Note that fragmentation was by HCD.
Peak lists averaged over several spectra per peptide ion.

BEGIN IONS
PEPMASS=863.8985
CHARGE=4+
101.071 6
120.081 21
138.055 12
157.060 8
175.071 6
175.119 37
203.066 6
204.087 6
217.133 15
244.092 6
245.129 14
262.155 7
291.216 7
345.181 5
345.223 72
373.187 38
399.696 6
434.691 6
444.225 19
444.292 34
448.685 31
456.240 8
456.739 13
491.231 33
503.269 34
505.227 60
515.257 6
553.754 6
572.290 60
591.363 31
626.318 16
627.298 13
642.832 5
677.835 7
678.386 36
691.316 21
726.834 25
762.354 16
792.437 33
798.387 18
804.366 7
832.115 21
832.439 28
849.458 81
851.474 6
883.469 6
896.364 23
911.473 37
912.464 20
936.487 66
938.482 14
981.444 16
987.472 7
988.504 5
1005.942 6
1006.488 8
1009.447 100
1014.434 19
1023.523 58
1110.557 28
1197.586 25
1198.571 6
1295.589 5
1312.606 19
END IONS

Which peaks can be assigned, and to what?
imm(Q)	101.071
imm(F)	120.081
int(SS-H2O)	157.060
int(SS)	175.071
y1+	175.119
int(SD)	203.066
int(PF-CO)	217.133
int(PF)	245.129
y3+	345.223
int(PFQ)	373.187
b6-H3PO4++	399.696
int(PFQA)	444.225
y4+	444.292
b6++	448.685
b7-H3PO4++	456.240
b3+	503.269
b7++	505.227
int(PFQAA)	515.257
b8++	553.754
b4-H3PO4+	572.290
y5+	591.363
b10++	691.316
b11++	726.834
b12++	762.354
y7+	792.437
b6-H3PO4+	798.387
b13-NH3++	804.366
y8-NH3+	832.439
y8+	849.458
b6+	896.364
b7-H3PO4+	911.473
b7-H3PO4+ 13C	912.464
y9+	936.487
a7+	981.444
y10-NH3+	1006.488
b7+	1009.447
y10+	1023.523
y11+	1110.557
y12+	1197.586
y12+ 13C	1198.571
y13-NH3+	1295.589
y13+	1312.606

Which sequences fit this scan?
(+144.10)-RSDS(+79.97)PEIPFQAATGSSDGLDSSSSGNSFVGLR 98%